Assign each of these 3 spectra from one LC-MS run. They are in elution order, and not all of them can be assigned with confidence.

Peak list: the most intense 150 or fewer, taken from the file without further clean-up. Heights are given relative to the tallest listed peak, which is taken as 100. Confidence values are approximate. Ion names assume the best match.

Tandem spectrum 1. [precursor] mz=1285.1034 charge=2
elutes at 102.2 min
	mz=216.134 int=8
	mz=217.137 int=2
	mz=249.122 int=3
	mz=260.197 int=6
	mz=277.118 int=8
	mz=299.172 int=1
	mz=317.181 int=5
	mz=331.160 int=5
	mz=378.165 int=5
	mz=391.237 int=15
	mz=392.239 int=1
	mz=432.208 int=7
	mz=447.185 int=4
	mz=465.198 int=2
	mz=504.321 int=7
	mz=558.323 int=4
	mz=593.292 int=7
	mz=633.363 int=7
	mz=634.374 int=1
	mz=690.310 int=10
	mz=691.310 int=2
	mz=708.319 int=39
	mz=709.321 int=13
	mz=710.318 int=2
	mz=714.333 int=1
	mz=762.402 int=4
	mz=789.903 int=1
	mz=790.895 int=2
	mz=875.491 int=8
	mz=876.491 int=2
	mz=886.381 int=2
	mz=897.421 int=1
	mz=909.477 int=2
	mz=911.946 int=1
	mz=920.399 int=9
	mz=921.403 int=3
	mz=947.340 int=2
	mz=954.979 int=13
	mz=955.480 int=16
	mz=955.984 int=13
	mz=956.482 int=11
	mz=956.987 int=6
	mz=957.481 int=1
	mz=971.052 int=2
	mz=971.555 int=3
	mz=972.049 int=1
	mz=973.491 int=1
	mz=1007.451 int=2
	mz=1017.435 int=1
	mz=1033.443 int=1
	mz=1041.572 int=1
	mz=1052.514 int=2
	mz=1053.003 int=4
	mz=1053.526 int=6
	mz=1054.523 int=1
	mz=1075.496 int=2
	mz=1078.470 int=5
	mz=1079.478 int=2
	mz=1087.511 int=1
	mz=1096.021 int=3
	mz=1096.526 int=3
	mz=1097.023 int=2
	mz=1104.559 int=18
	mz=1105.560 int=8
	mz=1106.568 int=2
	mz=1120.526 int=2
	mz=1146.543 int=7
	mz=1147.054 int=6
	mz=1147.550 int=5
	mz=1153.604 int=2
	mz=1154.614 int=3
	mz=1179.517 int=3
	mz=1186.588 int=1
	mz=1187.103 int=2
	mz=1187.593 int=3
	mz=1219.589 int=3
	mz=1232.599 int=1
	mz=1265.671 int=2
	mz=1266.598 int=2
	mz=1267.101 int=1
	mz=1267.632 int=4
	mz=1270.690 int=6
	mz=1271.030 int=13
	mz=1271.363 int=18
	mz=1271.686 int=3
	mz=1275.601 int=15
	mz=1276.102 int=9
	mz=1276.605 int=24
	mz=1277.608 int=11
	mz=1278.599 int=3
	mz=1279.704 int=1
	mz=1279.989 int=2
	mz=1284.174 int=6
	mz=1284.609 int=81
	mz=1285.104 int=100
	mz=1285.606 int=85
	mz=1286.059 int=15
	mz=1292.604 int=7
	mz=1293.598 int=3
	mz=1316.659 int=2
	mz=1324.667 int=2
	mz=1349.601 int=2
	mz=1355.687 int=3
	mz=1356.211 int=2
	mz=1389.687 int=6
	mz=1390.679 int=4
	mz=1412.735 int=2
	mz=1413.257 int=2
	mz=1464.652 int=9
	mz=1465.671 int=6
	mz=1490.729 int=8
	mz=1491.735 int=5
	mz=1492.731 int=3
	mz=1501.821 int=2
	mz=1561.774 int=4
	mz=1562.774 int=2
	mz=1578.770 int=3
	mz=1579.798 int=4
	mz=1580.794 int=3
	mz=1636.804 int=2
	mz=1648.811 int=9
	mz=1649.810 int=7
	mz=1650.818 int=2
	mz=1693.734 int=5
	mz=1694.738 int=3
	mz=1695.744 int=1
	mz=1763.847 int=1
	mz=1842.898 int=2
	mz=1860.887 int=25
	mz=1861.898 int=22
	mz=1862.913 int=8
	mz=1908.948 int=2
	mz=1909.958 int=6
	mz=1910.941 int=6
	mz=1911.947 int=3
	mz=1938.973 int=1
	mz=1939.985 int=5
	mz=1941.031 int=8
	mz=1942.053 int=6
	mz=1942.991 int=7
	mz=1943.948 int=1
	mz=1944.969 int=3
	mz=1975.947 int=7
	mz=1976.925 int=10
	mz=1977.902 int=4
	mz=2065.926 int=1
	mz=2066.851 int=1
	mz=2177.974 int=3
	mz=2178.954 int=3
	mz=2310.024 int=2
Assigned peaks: 260.197 = y2+ | 391.237 = y3+ | 504.321 = y4+ | 633.363 = y5+ | 762.402 = y6+ | 875.491 = y7+ | 1104.559 = y10+ | 1219.589 = y11+ | 1276.605 = y12+ | 1389.687 = y13+ | 1490.729 = y14+ | 1561.774 = y15+ | 1648.811 = y16+ | 1763.847 = y17+ | 1860.887 = y18+ | 1052.514 = y20++ | 1096.021 = y21++ | 1146.543 = y22++ | 277.118 = b2+ | 378.165 = b3+ | 465.198 = b4+ | 593.292 = b5+ | 708.319 = b6+ | 920.399 = b8+ | 1078.470 = b10+ | 1179.517 = b11+ | 1292.604 = b12+ | 1464.652 = b14+ | 1693.734 = b17+ | 2177.974 = b21+ | 973.491 = y8-NH3+ | 1842.898 = y18-H2O+ | 1087.511 = y21-NH3++ | 447.185 = b4-H2O+ | 690.310 = b6-H2O+ | 249.122 = a2+ | 1275.601 = precursor-H2O++ | 1284.609 = precursor++ | 216.134 = SK internal | 299.172 = TSK-H2O internal | 317.181 = TSK internal | 331.160 = SKD internal | 432.208 = TSKD internal | 217.137 = SK internal 13C | 392.239 = y3+ 13C | 691.310 = b6-H2O+ 13C | 709.321 = b6+ 13C | 710.318 = b6+ 13C2 | 876.491 = y7+ 13C | 921.403 = b8+ 13C | 1079.478 = b10+ 13C | 1096.526 = y21++ 13C | 1097.023 = y21++ 13C2 | 1105.560 = y10+ 13C | 1106.568 = y10+ 13C2 | 1147.054 = y22++ 13C | 1147.550 = y22++ 13C2 | 1276.102 = precursor-H2O++ 13C | 1277.608 = y12+ 13C | 1285.104 = precursor++ 13C | 1285.606 = precursor++ 13C2 | 1293.598 = b12+ 13C | 1390.679 = y13+ 13C | 1491.735 = y14+ 13C | 1492.731 = y14+ 13C2 | 1562.774 = y15+ 13C | 1649.810 = y16+ 13C | 1650.818 = y16+ 13C2 | 1694.738 = b17+ 13C | 1695.744 = b17+ 13C2 | 1861.898 = y18+ 13C | 1862.913 = y18+ 13C2
Putative peptide: FETSKDPDSATLGDGGDIEEIMLK isolated at M+1 (prob. 0.99)
Neutral mass: 2568.192 Da (M+1 peak)

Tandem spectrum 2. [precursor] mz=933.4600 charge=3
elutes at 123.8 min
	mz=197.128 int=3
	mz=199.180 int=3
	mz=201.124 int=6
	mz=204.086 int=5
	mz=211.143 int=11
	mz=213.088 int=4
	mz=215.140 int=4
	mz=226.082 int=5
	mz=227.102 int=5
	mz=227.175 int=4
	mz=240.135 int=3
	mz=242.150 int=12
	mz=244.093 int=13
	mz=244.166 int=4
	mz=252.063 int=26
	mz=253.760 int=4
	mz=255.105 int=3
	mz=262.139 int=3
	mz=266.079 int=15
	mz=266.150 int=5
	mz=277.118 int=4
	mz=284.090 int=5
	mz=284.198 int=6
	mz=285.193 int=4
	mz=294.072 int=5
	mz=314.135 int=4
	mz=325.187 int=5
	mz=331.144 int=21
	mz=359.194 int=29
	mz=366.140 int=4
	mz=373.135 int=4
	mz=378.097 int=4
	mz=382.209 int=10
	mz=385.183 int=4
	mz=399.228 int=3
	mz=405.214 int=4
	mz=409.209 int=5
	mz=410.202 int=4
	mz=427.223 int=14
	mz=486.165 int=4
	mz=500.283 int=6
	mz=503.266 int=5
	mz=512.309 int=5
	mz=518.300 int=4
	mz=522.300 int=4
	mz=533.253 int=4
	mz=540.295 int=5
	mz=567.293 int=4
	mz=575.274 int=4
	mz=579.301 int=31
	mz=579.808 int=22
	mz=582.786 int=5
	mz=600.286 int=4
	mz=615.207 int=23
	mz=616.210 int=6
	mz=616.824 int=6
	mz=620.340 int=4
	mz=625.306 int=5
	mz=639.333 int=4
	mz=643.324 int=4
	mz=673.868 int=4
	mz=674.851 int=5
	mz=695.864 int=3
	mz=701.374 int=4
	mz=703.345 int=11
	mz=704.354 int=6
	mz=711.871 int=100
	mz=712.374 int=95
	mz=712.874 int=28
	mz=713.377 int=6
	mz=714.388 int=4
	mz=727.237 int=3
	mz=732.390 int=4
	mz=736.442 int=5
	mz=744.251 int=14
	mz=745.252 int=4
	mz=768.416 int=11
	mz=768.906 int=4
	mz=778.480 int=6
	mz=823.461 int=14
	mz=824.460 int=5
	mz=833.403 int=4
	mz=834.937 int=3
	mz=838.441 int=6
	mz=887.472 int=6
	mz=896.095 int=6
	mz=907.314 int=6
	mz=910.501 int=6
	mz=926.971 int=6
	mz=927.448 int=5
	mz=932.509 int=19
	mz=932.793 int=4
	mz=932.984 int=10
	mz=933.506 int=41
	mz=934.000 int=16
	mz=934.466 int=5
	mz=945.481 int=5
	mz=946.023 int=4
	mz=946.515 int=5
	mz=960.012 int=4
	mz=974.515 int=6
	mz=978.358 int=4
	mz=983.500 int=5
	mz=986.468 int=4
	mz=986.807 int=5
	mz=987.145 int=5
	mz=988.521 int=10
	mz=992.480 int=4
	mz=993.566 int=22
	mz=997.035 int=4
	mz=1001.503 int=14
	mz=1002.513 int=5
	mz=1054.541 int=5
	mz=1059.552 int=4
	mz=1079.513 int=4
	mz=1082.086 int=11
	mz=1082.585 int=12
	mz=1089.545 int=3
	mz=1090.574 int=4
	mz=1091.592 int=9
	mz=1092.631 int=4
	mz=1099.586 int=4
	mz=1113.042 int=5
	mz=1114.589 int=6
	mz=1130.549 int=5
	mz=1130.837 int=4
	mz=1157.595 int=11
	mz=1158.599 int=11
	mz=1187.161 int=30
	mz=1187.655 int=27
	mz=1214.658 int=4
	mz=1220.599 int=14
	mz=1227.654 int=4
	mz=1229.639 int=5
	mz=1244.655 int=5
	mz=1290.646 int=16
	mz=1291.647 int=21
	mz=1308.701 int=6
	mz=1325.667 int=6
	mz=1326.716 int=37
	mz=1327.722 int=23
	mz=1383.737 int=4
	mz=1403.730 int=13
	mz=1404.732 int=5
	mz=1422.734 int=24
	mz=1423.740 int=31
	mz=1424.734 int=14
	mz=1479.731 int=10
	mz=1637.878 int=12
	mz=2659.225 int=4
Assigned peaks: 262.139 = y2+ | 359.194 = y3+ | 701.374 = y6+ | 838.441 = y7+ | 1001.503 = y8+ | 1114.589 = y9+ | 926.971 = y16++ | 983.500 = y17++ | 211.143 = b2+ | 974.515 = y17-H2O++ | 932.793 = precursor+++ | 1002.513 = y8+ 13C
Putative peptide: LPMTMEQLGQSYGFVLYHTQIPDK isolated at M+2 (prob. 0.50); or LPMTMEQ(deam)LGQSYGFVLYHTQIPDK isolated at M+1 (prob. 0.25); or LPMTMEQLGQ(deam)SYGFVLYHTQIPDK isolated at M+1 (prob. 0.05)
Neutral mass: 2797.358 Da (M+2 peak)

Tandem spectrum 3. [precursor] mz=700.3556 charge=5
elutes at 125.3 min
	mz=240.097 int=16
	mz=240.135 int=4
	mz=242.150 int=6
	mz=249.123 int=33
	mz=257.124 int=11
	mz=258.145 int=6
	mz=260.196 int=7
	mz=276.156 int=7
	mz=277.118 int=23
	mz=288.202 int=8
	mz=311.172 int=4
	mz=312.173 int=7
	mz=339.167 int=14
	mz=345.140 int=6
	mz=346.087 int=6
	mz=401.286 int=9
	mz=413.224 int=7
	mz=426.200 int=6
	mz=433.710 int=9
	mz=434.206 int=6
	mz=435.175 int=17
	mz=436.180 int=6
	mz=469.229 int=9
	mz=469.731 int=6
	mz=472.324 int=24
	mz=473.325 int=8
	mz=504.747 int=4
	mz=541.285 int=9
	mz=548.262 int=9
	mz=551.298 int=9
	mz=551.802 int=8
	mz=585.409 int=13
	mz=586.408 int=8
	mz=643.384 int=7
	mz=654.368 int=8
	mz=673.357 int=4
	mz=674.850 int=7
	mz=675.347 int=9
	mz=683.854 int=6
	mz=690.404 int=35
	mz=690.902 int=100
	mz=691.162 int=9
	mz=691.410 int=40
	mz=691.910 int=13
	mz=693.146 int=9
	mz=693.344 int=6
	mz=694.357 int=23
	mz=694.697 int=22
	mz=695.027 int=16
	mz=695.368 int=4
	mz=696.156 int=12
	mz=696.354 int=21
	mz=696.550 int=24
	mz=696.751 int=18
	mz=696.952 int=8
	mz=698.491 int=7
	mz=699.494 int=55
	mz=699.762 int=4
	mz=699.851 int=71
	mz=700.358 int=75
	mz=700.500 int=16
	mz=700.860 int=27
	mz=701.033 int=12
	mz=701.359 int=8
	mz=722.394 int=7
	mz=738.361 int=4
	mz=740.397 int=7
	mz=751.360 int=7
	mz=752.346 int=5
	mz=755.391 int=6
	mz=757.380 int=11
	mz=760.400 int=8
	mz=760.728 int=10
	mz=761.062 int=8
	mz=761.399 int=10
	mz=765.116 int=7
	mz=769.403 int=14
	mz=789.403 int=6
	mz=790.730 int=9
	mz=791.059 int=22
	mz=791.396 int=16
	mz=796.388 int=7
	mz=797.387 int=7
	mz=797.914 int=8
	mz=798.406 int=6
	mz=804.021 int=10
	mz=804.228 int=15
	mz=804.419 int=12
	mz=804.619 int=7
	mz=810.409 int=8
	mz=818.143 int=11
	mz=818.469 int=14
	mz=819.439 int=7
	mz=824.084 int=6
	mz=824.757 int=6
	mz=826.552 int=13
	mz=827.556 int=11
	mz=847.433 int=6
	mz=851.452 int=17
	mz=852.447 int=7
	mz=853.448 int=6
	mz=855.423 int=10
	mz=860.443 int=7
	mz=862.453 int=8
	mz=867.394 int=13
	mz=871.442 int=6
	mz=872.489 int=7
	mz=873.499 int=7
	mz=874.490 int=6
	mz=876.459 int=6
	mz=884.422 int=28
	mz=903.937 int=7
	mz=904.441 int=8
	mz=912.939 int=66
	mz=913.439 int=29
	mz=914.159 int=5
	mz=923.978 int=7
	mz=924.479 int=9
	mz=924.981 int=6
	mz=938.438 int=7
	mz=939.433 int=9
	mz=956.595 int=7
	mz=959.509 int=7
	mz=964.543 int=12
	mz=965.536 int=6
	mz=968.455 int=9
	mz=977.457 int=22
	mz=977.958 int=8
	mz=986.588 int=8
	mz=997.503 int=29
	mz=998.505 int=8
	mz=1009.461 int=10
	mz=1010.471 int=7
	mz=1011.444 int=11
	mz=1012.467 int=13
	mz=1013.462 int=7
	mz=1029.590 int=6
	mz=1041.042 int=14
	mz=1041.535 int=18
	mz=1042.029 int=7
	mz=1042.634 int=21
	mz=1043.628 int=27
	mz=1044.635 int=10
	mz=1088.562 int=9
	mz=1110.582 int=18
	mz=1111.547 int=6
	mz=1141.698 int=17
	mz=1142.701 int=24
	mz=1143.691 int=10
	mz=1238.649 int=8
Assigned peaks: 276.156 = y2+ | 789.403 = y6+ | 860.443 = y7+ | 959.509 = y8+ | 1088.562 = y9+ | 674.850 = y11++ | 810.409 = y14++ | 923.978 = y16++ | 1041.042 = y18++ | 694.357 = y18+++ | 790.730 = y21+++ | 847.433 = y23+++ | 755.391 = b6+ | 884.422 = b7+ | 258.145 = y2-H2O+ | 312.173 = b5-H2O++ | 738.361 = b6-NH3+ | 867.394 = b7-NH3+ | 433.710 = b7-H2O++ | 434.206 = b7-NH3++ | 938.438 = b8-NH3+ | 469.229 = b8-H2O++ | 1009.461 = b9-NH3+ | 504.747 = b9-H2O++ | 696.156 = precursor-H2O^5 | 696.354 = precursor-NH3^5 | 469.731 = b8-H2O++ 13C | 675.347 = y11++ 13C | 694.697 = y18+++ 13C | 695.027 = y18+++ 13C2 | 696.550 = precursor-NH3^5 13C | 696.751 = precursor-NH3^5 13C2 | 696.952 = precursor-NH3^5 13C3 | 791.059 = y21+++ 13C | 791.396 = y21+++ 13C2 | 924.479 = y16++ 13C | 924.981 = y16++ 13C2 | 1010.471 = b9-NH3+ 13C | 1041.535 = y18++ 13C | 1042.029 = y18++ 13C2
Putative peptide: QVYIHNEAAVTGMPHNIVDGFLEVADRLEEK isolated at M+3 (prob. 0.90)
Neutral mass: 3496.742 Da (M+3 peak)

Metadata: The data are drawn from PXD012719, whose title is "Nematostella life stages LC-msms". Sample organism: Nematostella vectensis. Enzyme used for proteolysis: trypsin. Mass spectrometer: Q Exactive. Fragmentation method: HCD.